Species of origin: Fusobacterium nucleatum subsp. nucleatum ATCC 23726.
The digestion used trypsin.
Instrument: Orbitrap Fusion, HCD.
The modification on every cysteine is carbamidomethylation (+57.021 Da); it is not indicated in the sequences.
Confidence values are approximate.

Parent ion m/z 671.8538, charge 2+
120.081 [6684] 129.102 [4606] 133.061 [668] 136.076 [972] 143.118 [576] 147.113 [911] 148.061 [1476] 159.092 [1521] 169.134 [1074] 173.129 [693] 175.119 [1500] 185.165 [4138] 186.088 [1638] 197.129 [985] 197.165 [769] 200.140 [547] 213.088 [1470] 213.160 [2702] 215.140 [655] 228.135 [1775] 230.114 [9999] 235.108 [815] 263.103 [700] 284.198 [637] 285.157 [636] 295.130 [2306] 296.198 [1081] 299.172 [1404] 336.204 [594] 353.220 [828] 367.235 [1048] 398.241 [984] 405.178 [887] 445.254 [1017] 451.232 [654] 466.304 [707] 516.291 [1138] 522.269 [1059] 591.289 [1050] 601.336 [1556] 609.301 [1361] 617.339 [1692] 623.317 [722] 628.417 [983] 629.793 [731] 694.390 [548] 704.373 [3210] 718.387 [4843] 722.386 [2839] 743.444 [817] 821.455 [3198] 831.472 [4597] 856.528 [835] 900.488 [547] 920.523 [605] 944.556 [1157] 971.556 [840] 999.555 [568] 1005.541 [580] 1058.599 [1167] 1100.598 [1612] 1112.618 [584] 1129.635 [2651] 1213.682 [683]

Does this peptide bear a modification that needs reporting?
Nope.

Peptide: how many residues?
It contains 12 residues.

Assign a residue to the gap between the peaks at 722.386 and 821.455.
The difference is 99.069, which corresponds to valine (V), residue mass 99.068.

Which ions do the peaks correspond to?
148.061 y1, 295.130 y2, 336.204 b3, 451.232 b4, 522.269 b5, 609.301 b6, 722.386 b7, 821.455 b8, 920.523 b9, 405.178 y3-18, 591.289 b6-18, 704.373 b7-18, 694.390 a7, 120.081 immonium F

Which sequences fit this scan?
- VVHDASLVVQFE (near certain, 99%)